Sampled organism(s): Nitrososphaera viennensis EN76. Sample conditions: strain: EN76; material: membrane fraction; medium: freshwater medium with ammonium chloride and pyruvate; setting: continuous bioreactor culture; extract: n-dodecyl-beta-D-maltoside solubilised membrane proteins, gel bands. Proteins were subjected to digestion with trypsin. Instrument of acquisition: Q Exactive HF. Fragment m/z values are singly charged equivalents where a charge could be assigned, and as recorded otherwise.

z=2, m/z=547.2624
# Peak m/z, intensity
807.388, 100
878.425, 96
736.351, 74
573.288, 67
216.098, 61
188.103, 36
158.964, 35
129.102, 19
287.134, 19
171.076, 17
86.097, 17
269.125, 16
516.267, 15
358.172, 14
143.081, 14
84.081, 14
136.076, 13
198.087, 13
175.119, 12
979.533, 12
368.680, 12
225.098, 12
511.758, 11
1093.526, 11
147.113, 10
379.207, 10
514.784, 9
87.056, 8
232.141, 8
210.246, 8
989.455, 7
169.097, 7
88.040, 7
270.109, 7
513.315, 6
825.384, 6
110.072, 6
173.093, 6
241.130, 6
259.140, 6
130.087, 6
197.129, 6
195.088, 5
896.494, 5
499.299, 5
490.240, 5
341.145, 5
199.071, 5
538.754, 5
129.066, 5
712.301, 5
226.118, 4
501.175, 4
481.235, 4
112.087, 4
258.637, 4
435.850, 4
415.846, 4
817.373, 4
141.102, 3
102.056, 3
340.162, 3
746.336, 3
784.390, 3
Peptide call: NTAAYGHFGR
Confidence in the match: 99%
Modifications: none; Theoretical neutral mass: 1092.5101 Da; Species: Nitrososphaera viennensis; Precursor neutral mass: 1092.510 Da; Order taken from the database: none
Marked peaks: 87.056: a1, 110.072: imm H, 112.087: imm R-NH3, 136.076: imm Y, 143.081: int AA, 173.093: int TA, 175.119: y1, 188.103: a2, 195.088: int GH, 198.087: b2-H2O, 199.071: b2-NH3, 216.098: b2, 232.141: y2, 259.140: a3, 269.125: b3-H2O, 270.109: b3-NH3, 287.134: b3, 340.162: b4-H2O, 341.145: b4-NH3, 358.172: b4, 368.680: y6^2, 379.207: y3, 481.235: y9-H2O^2, 490.240: y9^2, 516.267: y4, 573.288: y5, 736.351: y6, 807.388: y7, 878.425: y8